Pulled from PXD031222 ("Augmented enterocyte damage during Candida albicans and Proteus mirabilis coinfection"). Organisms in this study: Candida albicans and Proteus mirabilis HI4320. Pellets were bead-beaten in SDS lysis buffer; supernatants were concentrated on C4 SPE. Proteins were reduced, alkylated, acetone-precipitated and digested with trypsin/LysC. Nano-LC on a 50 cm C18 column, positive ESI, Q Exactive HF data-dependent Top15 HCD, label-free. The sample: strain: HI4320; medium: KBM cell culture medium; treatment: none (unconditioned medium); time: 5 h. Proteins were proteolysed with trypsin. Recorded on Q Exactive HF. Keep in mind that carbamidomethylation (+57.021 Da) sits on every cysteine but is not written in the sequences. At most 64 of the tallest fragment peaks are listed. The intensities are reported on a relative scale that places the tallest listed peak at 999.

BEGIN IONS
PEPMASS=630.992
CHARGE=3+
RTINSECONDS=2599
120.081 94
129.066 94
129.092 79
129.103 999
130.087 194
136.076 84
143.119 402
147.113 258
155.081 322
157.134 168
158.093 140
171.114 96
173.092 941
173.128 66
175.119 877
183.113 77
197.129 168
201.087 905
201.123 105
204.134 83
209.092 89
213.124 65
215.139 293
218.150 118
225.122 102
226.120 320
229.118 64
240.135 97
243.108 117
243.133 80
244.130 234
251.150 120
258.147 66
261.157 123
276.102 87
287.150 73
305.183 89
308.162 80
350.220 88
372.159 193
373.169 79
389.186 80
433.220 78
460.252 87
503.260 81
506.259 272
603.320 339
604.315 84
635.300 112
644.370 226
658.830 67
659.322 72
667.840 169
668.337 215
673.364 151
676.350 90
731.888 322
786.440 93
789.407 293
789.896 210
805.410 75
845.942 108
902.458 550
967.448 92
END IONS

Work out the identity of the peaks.
120.081	immonium F
143.119	int(GI-CO)
155.081	int(PG)
158.093	y1-NH3
171.114	int(GI)
173.092	a2
175.119	y1
201.087	b2
201.123	int(ID-CO)
215.139	int(EI-CO)
225.122	int(EI-H2O)
229.118	int(ID)
240.135	int(KE-H2O)
243.133	int(EI)
244.130	int(DK)
258.147	int(KE)
433.220	int(EFR)
506.259	y4
603.320	y10++
635.300	y5
658.830	y11-H2O++
659.322	y11-NH3++
667.840	y11++
668.337	y11++ isotope
731.888	y12++
789.407	y13++
805.410	y7
845.942	y14++
902.458	y8

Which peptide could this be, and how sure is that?
AEIDKEFRPGIETTER, 99%

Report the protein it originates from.
Glycerol kinase (glpK, B4F166, Proteus mirabilis), residues 474 to 489.

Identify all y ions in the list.
y1, y4, y5, y7, y8, y10, y11, y12, y13 and y14.

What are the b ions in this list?
b2.

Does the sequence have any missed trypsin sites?
The enzyme failed to cut after K5, giving a count of 1.